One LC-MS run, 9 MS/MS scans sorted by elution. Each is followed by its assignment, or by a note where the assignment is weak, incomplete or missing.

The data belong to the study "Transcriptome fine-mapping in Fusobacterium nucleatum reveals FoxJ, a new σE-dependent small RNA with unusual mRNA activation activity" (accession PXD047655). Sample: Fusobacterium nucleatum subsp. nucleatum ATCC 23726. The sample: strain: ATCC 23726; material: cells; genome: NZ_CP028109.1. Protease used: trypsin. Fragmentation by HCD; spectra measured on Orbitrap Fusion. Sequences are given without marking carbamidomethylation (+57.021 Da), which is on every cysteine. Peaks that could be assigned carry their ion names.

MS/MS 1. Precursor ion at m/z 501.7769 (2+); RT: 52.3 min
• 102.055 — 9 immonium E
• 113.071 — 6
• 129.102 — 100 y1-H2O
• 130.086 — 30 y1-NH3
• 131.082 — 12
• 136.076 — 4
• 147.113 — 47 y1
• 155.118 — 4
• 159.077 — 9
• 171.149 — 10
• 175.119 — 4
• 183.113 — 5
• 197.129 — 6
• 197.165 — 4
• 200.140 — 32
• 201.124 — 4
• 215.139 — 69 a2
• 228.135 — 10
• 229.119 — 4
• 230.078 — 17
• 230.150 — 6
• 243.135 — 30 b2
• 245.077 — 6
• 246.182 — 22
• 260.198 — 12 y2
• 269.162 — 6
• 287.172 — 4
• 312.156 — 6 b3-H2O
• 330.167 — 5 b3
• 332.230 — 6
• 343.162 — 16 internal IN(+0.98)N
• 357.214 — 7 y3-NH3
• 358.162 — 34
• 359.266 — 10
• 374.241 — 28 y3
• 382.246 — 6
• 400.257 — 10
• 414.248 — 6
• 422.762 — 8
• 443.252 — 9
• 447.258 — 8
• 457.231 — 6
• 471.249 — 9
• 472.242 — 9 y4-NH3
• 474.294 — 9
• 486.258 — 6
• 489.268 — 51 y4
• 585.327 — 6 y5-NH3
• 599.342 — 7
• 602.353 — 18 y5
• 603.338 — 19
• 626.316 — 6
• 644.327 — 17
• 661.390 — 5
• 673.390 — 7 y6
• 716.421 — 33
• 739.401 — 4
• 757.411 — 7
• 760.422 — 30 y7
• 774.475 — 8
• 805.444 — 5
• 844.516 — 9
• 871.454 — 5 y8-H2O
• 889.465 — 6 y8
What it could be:
1. LESAIN(+0.98)NLK | high, 98%
Theoretical neutral mass: 1001.5393 Da
Intensity explained: 54%
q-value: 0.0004
Taxon: Fusobacterium nucleatum
Stretches of unproven order: none

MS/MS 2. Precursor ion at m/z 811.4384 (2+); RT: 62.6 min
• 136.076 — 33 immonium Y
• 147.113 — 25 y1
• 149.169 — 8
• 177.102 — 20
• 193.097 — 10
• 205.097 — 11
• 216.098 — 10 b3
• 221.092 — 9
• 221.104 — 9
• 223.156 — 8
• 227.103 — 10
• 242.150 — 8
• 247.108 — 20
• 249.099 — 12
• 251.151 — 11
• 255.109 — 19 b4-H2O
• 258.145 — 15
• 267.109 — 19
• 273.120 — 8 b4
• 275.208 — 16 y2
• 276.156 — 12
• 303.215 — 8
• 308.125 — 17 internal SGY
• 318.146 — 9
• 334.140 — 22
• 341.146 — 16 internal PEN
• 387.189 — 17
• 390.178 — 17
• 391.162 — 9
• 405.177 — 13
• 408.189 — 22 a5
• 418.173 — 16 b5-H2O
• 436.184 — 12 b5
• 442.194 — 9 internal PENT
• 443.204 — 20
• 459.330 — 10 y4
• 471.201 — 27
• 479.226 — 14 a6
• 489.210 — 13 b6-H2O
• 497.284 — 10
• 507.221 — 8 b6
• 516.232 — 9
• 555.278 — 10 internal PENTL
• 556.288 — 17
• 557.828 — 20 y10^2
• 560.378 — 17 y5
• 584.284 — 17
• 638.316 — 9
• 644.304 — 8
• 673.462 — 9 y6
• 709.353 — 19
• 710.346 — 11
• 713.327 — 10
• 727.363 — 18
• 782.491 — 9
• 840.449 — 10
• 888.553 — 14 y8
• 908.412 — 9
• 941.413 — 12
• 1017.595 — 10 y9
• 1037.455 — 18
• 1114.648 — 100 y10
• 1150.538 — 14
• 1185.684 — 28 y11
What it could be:
1. GASGYAPENTLTAIKK with an M+1 precursor | high, 99%
Theoretical neutral mass: 1619.8519 Da
Intensity explained: 47%
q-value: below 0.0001
Taxon: Fusobacterium nucleatum
Stretches of unproven order: G1-S3, N9-T10, A13-I14

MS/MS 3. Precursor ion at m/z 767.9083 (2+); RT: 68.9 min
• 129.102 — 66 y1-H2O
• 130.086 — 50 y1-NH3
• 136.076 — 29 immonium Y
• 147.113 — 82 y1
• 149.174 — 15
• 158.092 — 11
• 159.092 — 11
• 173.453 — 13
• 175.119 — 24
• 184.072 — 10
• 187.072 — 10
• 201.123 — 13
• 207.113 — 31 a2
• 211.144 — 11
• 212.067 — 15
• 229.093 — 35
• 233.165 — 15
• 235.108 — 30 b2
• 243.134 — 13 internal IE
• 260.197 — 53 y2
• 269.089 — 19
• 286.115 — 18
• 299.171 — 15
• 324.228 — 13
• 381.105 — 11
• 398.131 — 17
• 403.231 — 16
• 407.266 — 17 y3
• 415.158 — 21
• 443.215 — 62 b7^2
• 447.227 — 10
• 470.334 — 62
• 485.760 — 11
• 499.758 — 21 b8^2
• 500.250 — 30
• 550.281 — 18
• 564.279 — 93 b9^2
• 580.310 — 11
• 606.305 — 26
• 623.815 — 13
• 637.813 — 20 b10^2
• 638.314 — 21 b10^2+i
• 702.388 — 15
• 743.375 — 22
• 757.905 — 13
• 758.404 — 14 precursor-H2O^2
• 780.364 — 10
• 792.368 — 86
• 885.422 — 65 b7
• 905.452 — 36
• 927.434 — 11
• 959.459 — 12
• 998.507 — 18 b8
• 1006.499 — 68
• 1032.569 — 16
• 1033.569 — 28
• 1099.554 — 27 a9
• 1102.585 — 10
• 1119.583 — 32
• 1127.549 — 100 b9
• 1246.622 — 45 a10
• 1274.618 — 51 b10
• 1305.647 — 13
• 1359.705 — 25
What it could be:
1. YAIHREDIEFIK with an M+1 precursor | high, 99%
Theoretical neutral mass: 1532.7987 Da
Intensity explained: 50%
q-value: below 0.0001
Taxon: Fusobacterium nucleatum
Stretches of unproven order: Y1-A2, I3-D7

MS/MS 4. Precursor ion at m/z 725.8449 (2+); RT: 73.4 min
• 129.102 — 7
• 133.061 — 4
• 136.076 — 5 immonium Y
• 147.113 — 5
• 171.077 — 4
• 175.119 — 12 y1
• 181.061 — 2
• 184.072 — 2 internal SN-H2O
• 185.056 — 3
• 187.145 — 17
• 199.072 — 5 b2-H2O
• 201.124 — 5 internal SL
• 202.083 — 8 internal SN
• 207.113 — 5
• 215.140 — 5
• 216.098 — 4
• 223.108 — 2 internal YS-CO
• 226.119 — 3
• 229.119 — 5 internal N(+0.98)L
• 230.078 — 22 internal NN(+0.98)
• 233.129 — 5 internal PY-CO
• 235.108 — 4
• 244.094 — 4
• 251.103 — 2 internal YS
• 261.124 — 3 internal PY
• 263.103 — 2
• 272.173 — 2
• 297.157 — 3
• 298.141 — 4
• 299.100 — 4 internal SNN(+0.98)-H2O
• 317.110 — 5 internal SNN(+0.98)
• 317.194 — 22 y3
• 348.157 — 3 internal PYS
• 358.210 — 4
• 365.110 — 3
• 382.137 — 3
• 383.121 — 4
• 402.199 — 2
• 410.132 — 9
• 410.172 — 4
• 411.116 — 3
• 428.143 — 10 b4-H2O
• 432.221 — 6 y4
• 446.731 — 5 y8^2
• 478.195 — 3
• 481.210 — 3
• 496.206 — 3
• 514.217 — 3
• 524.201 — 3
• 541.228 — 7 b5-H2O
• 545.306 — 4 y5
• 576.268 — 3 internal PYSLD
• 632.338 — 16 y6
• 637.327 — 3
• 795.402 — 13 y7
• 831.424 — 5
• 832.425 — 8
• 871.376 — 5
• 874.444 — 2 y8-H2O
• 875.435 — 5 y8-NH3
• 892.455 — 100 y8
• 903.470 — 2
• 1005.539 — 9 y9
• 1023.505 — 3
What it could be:
1. ESNN(+0.98)LPYSLDAAR | low, 50%
2. ESN(+0.98)NLPYSLDAAR | low, 50%
Taxon: Fusobacterium nucleatum

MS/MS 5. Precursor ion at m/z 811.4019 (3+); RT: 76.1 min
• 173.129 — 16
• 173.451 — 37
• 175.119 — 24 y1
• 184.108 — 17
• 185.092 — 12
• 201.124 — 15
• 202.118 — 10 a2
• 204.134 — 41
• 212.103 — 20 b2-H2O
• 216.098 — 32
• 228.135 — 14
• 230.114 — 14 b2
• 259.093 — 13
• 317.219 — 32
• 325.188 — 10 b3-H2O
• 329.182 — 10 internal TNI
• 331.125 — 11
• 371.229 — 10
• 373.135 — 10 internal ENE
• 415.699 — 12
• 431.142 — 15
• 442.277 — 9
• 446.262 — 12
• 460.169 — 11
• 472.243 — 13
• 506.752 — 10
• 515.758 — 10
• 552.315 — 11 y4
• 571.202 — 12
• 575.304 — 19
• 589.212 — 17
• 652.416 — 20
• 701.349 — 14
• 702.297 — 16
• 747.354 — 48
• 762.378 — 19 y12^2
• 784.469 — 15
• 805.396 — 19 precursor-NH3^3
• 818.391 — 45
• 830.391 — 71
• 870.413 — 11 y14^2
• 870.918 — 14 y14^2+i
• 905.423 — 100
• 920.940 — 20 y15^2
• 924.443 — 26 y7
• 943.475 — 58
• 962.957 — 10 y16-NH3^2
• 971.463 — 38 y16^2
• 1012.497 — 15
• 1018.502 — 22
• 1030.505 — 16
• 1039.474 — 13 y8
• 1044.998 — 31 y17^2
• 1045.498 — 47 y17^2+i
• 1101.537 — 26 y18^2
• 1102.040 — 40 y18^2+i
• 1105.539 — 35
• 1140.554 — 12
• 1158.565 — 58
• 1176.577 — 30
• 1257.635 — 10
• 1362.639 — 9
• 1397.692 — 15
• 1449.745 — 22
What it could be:
1. QTLFTTTDRTNIDENETYIR with an M+1 precursor | high, 99%
Theoretical neutral mass: 2430.1663 Da
Intensity explained: 29%
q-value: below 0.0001
Taxon: Fusobacterium nucleatum
Stretches of unproven order: Q1-T2, T7-D8, R9-I12, E14-E16, T17-I19

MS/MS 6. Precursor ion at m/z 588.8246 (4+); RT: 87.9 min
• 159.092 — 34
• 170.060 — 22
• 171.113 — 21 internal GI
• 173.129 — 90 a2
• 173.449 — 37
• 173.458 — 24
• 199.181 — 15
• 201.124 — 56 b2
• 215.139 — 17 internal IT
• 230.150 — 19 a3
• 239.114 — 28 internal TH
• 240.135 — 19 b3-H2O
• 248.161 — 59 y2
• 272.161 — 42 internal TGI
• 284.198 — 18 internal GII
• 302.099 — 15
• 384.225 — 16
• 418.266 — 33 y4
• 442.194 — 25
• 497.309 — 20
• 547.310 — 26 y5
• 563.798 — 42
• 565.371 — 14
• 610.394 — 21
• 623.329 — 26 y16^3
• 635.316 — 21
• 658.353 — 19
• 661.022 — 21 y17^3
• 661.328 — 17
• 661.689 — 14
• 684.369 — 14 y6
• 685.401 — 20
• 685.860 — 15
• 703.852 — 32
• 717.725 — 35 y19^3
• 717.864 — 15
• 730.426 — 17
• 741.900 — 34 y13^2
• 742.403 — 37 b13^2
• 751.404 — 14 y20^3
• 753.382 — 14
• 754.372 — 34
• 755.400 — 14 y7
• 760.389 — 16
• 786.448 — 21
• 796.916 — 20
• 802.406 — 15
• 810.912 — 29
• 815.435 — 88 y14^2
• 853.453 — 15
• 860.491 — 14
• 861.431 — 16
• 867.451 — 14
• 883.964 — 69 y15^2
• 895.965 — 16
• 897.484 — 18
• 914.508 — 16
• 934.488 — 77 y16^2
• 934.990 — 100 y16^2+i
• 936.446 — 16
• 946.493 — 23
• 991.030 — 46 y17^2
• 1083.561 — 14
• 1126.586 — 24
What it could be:
1. VTGIITHFLSEREIAHEGITK with an M+1 precursor | high, 99%
Theoretical neutral mass: 2350.2645 Da
Intensity explained: 56%
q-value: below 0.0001
Taxon: Fusobacterium nucleatum
Stretches of unproven order: G3-I4, L9-E13, G18-I19, T20-K21

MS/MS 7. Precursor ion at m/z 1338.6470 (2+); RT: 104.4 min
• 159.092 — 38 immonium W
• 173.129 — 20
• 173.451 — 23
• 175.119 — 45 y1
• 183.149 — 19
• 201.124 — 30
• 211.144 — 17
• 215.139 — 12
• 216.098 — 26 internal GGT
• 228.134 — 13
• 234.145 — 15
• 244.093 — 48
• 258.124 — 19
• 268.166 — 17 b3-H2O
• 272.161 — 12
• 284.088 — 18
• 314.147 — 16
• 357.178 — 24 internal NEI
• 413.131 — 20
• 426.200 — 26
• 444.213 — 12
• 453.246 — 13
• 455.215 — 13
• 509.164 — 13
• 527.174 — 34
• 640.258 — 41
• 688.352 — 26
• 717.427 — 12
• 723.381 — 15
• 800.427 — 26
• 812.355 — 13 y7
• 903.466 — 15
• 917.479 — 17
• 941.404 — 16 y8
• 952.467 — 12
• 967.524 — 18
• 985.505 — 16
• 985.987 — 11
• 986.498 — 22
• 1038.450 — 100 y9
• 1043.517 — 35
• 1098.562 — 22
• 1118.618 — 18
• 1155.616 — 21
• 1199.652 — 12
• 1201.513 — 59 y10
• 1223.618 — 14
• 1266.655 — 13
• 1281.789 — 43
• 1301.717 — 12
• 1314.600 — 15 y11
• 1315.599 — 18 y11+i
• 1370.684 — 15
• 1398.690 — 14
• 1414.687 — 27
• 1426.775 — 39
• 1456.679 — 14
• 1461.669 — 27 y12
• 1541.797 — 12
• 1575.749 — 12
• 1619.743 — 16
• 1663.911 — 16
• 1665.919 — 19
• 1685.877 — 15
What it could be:
1. VSVWAGGTTNEIFIYPENSSYADR | fairly high, 90%
Theoretical neutral mass: 2675.2504 Da
Intensity explained: 28%
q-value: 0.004
Taxon: Fusobacterium nucleatum
Stretches of unproven order: V1-I12, N18-D23

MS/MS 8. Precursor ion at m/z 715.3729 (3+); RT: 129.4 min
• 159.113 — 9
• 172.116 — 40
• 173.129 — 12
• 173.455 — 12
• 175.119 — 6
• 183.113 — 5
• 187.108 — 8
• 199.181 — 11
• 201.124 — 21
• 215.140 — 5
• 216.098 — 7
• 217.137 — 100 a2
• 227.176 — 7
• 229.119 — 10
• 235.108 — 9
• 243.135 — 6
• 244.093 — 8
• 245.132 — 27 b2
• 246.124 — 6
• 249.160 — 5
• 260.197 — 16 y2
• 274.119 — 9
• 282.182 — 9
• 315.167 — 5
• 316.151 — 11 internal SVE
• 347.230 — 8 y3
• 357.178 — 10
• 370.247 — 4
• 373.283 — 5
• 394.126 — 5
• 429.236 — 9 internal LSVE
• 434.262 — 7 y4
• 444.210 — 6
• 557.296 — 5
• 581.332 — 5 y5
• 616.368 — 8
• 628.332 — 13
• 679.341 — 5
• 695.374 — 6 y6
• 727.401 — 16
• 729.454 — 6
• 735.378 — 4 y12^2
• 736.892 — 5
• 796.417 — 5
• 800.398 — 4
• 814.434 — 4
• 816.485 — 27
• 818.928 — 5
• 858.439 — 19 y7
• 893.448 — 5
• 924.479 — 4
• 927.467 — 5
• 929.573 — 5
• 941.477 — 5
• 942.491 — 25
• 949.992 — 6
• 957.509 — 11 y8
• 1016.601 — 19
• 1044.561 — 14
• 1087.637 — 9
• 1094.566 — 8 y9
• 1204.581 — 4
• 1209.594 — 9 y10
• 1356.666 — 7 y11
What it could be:
1. MILSVELFDHVYNFSSLK with an M+2 precursor | high, 99%
Theoretical neutral mass: 2141.0867 Da
Intensity explained: 36%
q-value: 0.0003
Taxon: Fusobacterium nucleatum
Stretches of unproven order: M1-I2, L3-E6, L17-K18

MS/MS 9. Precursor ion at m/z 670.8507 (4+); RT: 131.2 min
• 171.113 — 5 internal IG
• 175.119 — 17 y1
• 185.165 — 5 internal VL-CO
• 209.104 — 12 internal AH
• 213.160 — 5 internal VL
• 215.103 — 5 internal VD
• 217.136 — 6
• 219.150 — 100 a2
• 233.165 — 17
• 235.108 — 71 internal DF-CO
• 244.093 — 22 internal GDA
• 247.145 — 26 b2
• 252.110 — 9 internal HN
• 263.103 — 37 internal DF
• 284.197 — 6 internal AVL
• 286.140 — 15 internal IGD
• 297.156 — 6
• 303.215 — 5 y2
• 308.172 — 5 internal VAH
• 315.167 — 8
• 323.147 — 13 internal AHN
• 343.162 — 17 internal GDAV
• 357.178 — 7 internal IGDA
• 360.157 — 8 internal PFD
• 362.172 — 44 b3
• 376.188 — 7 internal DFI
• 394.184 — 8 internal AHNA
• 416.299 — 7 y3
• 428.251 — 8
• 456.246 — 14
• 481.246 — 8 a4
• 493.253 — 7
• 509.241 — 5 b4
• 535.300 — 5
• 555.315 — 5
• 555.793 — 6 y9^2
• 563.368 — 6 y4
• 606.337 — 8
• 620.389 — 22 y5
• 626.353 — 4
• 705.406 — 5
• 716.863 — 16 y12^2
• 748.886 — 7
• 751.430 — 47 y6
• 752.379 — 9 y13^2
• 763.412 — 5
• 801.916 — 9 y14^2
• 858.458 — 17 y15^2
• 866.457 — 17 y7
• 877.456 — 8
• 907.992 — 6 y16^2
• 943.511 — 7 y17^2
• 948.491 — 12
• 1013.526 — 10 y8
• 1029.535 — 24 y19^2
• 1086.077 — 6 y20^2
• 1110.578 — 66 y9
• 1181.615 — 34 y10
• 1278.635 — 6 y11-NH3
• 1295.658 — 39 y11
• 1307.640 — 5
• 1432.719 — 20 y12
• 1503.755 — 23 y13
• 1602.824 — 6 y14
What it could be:
1. FVDFIGDAVLVAHNAPFDMGFIKR with an M+1 precursor | high, 99%
Theoretical neutral mass: 2678.3679 Da
Intensity explained: 87%
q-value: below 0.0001
Taxon: Fusobacterium nucleatum
Stretches of unproven order: F1-V2, G6-D7